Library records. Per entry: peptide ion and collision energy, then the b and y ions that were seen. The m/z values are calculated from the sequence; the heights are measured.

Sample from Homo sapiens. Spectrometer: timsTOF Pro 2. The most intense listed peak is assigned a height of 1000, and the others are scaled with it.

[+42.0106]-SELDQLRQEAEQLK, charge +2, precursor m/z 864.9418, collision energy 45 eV
mz: 259.092 | intensity: 753 | id: b2
mz: 260.197 | intensity: 724 | id: y2
mz: 372.177 | intensity: 695 | id: b3
mz: 388.255 | intensity: 1000 | id: y3
mz: 487.203 | intensity: 672 | id: b4
mz: 517.298 | intensity: 718 | id: y4
mz: 588.335 | intensity: 868 | id: y5
mz: 615.262 | intensity: 712 | id: b5
mz: 717.378 | intensity: 356 | id: y6
mz: 728.346 | intensity: 575 | id: b6
mz: 845.436 | intensity: 195 | id: y7
mz: 884.447 | intensity: 753 | id: b7
mz: 1001.537 | intensity: 638 | id: y8
mz: 1012.506 | intensity: 753 | id: b8
mz: 1114.621 | intensity: 63 | id: y9
mz: 1141.548 | intensity: 575 | id: b9
mz: 1212.585 | intensity: 919 | id: b10
mz: 1242.680 | intensity: 52 | id: y10
mz: 1341.628 | intensity: 828 | id: b11
mz: 1357.707 | intensity: 115 | id: y11
mz: 1469.687 | intensity: 408 | id: b12
mz: 1582.771 | intensity: 121 | id: b13

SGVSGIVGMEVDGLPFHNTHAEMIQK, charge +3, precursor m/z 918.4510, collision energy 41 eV
mz: 244.129 | intensity: 472 | id: b3
mz: 331.161 | intensity: 358 | id: b4
mz: 388.183 | intensity: 511 | id: b5
mz: 501.267 | intensity: 477 | id: b6
mz: 519.296 | intensity: 460 | id: y4
mz: 600.335 | intensity: 727 | id: b7
mz: 604.796 | intensity: 676 | id: y10++
mz: 648.339 | intensity: 449 | id: y5
mz: 719.376 | intensity: 375 | id: y6
mz: 726.856 | intensity: 778 | id: y12++
mz: 811.909 | intensity: 562 | id: y14++
mz: 856.435 | intensity: 545 | id: y7
mz: 869.422 | intensity: 756 | id: y15++
mz: 918.957 | intensity: 278 | id: y16++
mz: 957.482 | intensity: 330 | id: y8
mz: 983.478 | intensity: 347 | id: y17++
mz: 1016.508 | intensity: 312 | id: b11
mz: 1048.998 | intensity: 193 | id: y18++
mz: 1071.525 | intensity: 267 | id: y9
mz: 1077.509 | intensity: 460 | id: y19++
mz: 1127.043 | intensity: 1000 | id: y20++
mz: 1183.549 | intensity: 375 | id: b23++
mz: 1183.585 | intensity: 159 | id: y21++
mz: 1188.557 | intensity: 307 | id: b13
mz: 1208.584 | intensity: 324 | id: y10
mz: 1212.096 | intensity: 375 | id: y22++
mz: 1255.612 | intensity: 477 | id: y23++
mz: 1452.705 | intensity: 227 | id: y12

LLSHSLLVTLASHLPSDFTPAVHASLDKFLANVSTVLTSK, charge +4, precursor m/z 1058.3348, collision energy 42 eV
mz: 314.207 | intensity: 623 | id: b3
mz: 335.193 | intensity: 441 | id: y3
mz: 448.277 | intensity: 1000 | id: y4
mz: 451.266 | intensity: 168 | id: b4
mz: 547.345 | intensity: 336 | id: y5
mz: 648.393 | intensity: 350 | id: y6
mz: 651.382 | intensity: 469 | id: b6
mz: 686.901 | intensity: 692 | id: b13++
mz: 735.425 | intensity: 371 | id: y7
mz: 743.443 | intensity: 531 | id: b14++
mz: 764.466 | intensity: 497 | id: b7
mz: 791.969 | intensity: 476 | id: b15++
mz: 863.535 | intensity: 371 | id: b8
mz: 948.536 | intensity: 308 | id: y9
mz: 1019.573 | intensity: 273 | id: y10
mz: 1065.583 | intensity: 573 | id: b20++
mz: 1077.667 | intensity: 399 | id: b10
mz: 1132.657 | intensity: 168 | id: y11
mz: 1279.726 | intensity: 315 | id: y12
mz: 1373.227 | intensity: 392 | id: y26++
mz: 1522.848 | intensity: 294 | id: y14

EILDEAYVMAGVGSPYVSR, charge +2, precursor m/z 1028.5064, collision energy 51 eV
mz: 243.134 | intensity: 178 | id: b2
mz: 356.218 | intensity: 95 | id: b3
mz: 471.245 | intensity: 407 | id: b4
mz: 524.283 | intensity: 182 | id: y4
mz: 600.288 | intensity: 161 | id: b5
mz: 621.336 | intensity: 521 | id: y5
mz: 671.325 | intensity: 820 | id: b6
mz: 708.367 | intensity: 331 | id: y6
mz: 765.389 | intensity: 1000 | id: y7
mz: 834.388 | intensity: 146 | id: b7
mz: 864.457 | intensity: 373 | id: y8
mz: 921.479 | intensity: 710 | id: y9
mz: 933.456 | intensity: 384 | id: b8
mz: 992.516 | intensity: 799 | id: y10
mz: 1064.497 | intensity: 309 | id: b9
mz: 1123.556 | intensity: 720 | id: y11
mz: 1135.534 | intensity: 138 | id: b10
mz: 1192.555 | intensity: 108 | id: b11
mz: 1222.625 | intensity: 309 | id: y12
mz: 1385.688 | intensity: 229 | id: y13
mz: 1435.677 | intensity: 142 | id: b14
mz: 1456.725 | intensity: 102 | id: y14
mz: 1585.768 | intensity: 104 | id: y15

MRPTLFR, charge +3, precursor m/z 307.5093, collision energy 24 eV
mz: 288.149 | intensity: 611 | id: b2
mz: 322.187 | intensity: 355 | id: y2
mz: 385.202 | intensity: 174 | id: b3
mz: 395.240 | intensity: 1000 | id: y6++
mz: 435.271 | intensity: 748 | id: y3
mz: 486.249 | intensity: 430 | id: b4
mz: 536.319 | intensity: 227 | id: y4
mz: 599.333 | intensity: 190 | id: b5
mz: 633.372 | intensity: 285 | id: y5